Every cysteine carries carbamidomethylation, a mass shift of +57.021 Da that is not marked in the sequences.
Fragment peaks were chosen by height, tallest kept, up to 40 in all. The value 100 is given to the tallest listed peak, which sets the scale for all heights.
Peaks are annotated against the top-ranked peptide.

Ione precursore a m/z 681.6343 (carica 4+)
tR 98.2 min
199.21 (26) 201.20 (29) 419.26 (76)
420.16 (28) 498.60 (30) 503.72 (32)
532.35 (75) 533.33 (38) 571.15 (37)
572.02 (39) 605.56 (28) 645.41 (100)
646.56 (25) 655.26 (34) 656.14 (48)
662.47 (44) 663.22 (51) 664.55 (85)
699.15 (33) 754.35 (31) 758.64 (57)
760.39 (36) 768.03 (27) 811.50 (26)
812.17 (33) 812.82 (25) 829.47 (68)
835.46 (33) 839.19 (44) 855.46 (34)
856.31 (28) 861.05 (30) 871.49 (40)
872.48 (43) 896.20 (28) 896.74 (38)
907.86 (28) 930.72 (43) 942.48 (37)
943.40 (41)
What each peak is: 419.26 [y3], 420.16 [y3 M+1], 532.35 [y4], 645.41 [y5], 646.56 [y5 M+1], 663.22 [b13^2+], 758.64 [y6], 768.03 [b15-18^2+], 811.50 [y7-18], 812.82 [b16^2+], 829.47 [y7], 871.49 [b8], 930.72 [y8], 942.48 [b9]
Peptide: LHTYLAGDAPTLADLAAVTALLLPFR
Confidence: high
Elemental formula: C127H203N31O35 | Explained intensity: 42% | Cleavages seen: 10 of 25 | Protein match: Valine--tRNA ligase (Vars1, Q9Z1Q9) | Species: Mus musculus | Order not shown by the fragments: L1-D8, P10-A13, D14-A16, A17-V18, P24-R26

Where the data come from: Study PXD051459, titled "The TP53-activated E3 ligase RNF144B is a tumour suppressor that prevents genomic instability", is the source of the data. Species of origin: Mus musculus. Experimental condition: material: oncogene-expressing (E1A, HRas G12V) mouse embryonic fibroblasts; genotype: Rnf144b knockdown (shRNA); medium: DMEM with 10% FBS. Peptides were generated by digestion with trypsin. Acquired on Orbitrap Eclipse with HCD. MS2 resolution: low (0.5 m/z tolerance).